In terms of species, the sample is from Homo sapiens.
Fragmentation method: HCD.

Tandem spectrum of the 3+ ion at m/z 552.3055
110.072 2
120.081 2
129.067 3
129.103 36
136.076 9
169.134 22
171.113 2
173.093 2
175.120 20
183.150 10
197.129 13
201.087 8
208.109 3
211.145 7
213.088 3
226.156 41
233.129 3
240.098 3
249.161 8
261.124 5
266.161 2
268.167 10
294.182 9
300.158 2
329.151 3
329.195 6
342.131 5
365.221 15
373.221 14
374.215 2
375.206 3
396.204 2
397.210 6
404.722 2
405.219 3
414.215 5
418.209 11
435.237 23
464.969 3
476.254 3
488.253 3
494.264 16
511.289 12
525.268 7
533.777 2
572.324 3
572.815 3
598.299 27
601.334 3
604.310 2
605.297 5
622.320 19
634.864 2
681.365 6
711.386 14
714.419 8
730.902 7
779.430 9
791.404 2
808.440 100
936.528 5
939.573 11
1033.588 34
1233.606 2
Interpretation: PPVAEQPKPLYPYR
Confidence: very strong, 99%
PTMs: none
Elemental formula: C79H119N19O20
Theoretical neutral mass: 1653.8879 Da
Share of listed intensity explained: 75%
Cleavages seen: 12 of 13
Source protein: Centrosomal protein of 76 kDa (CEP76, Q8TAP6)
Location: 441-454
Stretches of unproven order: P12-Y13
Assigned peaks:
110.072 2 unknown
120.081 2 unknown
129.067 3 unknown
129.103 36 unknown
136.076 9 Y immonium
169.134 22 int(PV-CO)
171.113 2 int(VA)
173.093 2 int(AE-CO)
175.120 20 y1
183.150 10 int(PL-CO)
197.129 13 int(PV)
201.087 8 int(AE)
208.109 3 unknown
211.145 7 int(PL)
213.088 3 unknown
226.156 41 int(PK)
233.129 3 int(YP-CO)
240.098 3 unknown
249.161 8 unknown
261.124 5 int(YP)
266.161 2 unknown
268.167 10 int(PVA)
294.182 9 b3
300.158 2 int(VAE)
329.151 3 unknown
329.195 6 unknown
342.131 5 unknown
365.221 15 b4
373.221 14 unknown
374.215 2 unknown
375.206 3 unknown
396.204 2 unknown
397.210 6 int(PVAE)
404.722 2 y6(2+)
405.219 3 unknown
414.215 5 unknown
418.209 11 y3-NH3
435.237 23 y3
464.969 3 unknown
476.254 3 b5-H2O
488.253 3 unknown
494.264 16 b5
511.289 12 unknown
525.268 7 int(PVAEQ)
533.777 2 unknown
572.324 3 unknown
572.815 3 y9-NH3(2+)
598.299 27 y4
601.334 3 unknown
604.310 2 b6-H2O
605.297 5 b6-NH3
622.320 19 b6
634.864 2 unknown
681.365 6 y11(2+)
711.386 14 y5
714.419 8 unknown
730.902 7 y12(2+)
779.430 9 y13(2+)
791.404 2 unknown
808.440 100 y6
936.528 5 y7
939.573 11 unknown
1033.588 34 y8
1233.606 2 unknown